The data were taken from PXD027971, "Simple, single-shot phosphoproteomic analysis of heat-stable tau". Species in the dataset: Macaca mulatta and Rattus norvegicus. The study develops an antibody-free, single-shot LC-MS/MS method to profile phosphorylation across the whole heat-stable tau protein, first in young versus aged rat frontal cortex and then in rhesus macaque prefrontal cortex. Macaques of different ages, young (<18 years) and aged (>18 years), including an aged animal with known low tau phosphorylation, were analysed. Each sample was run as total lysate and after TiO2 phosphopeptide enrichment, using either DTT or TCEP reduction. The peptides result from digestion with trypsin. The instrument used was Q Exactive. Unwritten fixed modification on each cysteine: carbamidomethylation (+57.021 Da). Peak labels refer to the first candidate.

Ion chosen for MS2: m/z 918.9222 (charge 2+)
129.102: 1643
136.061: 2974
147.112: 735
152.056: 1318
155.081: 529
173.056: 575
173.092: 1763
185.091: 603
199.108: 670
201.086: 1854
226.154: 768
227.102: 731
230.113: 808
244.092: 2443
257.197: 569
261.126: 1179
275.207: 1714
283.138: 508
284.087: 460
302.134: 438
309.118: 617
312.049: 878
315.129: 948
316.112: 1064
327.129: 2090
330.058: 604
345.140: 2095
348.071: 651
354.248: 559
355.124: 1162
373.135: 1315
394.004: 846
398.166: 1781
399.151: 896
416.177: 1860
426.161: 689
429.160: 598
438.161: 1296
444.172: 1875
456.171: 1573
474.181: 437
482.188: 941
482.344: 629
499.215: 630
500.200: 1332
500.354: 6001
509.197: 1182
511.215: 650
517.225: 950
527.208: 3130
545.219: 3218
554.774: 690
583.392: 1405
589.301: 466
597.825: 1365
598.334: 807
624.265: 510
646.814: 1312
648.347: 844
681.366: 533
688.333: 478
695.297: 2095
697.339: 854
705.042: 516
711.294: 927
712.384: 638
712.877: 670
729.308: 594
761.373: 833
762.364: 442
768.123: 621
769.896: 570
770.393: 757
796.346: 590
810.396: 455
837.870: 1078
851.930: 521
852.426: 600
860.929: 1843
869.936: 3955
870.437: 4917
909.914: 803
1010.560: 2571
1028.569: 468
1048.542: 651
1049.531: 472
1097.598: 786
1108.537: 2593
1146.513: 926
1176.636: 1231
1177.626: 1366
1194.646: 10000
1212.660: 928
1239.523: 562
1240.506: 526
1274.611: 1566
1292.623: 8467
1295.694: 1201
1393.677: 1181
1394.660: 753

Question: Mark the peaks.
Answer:
- 147.112: y1+
- 275.207: y2+
- 500.354: y4+
- 681.366: y5+
- 1108.537: y9+
- 554.774: y9++
- 1292.623: y11+
- 646.814: y11++
- 1393.677: y12+
- 697.339: y12++
- 761.373: y14++
- 201.086: b2+
- 316.112: b3+
- 373.135: b4+
- 444.172: b5+
- 545.219: b6+
- 729.308: b8+
- 129.102: y1-H2O+
- 257.197: y2-H2O+
- 482.344: y4-H2O+
- 583.392: y5-H3PO4+
- 1010.560: y9-H3PO4+
- 1097.598: y10-H3PO4+
- 1194.646: y11-H3PO4+
- 1274.611: y11-H2O+
- 597.825: y11-H3PO4++
- 1295.694: y12-H3PO4+
- 648.347: y12-H3PO4++
- 688.333: y12-H2O++
- 712.384: y14-H3PO4++
- 769.896: y15-H3PO4++
- 355.124: b4-H2O+
- 426.161: b5-H2O+
- 527.208: b6-H2O+
- 624.265: b7-H2O+
- 711.294: b8-H2O+
- 173.092: a2+
- 345.140: a4+
- 416.177: a5+
- 517.225: a6+
- 869.936: precursor-H3PO4++
- 909.914: precursor-H2O++
- 173.056: internal-DG
- 185.091: internal-PS
- 199.108: internal-TP
- 226.154: internal-PK
- 230.113: internal-GAT
- 244.092: internal-NE
- 354.248: internal-PKK
- 770.393: y15-H3PO4++ M+1
- 870.437: precursor-H3PO4++ M+1

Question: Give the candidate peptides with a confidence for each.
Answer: {"AEDGATPSPSNET(ph)PKKK": "secure, 99%"}

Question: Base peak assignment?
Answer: At m/z 1194.646 the ion is y11-H3PO4+, which denotes the last 11 residues (PSPSNETPKKK), charge 1+ after loss of phosphoric acid.